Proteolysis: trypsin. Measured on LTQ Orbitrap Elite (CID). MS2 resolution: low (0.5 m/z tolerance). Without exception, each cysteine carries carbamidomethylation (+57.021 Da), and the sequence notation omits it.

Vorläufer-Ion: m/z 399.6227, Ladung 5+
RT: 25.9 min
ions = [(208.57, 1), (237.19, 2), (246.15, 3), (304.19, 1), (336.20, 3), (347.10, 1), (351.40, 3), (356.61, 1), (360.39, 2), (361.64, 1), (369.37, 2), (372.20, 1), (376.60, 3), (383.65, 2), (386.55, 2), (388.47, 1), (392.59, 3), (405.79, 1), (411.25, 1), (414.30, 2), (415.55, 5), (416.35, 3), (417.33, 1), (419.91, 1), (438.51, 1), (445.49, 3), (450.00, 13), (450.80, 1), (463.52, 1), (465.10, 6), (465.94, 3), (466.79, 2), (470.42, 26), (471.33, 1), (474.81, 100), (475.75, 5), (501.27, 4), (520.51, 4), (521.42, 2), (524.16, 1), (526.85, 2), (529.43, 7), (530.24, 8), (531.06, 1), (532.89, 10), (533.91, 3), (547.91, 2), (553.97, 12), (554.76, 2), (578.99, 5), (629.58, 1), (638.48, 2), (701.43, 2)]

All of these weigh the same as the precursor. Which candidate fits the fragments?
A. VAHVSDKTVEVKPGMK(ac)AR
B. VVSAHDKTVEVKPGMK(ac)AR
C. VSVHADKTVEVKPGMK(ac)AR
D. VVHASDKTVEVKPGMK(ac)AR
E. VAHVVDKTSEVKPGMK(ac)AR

The answer is VVHASDKTVEVKPGMK(ac)AR, option D. Totals of matched b and y ions: 18 for A, 17 for B, 18 for C, 20 for D and 12 for E.

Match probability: 98%
Peaks accounted for: 553.97 = y15 3+, 578.99 = y10 2+, 246.15 = y2, 336.20 = b3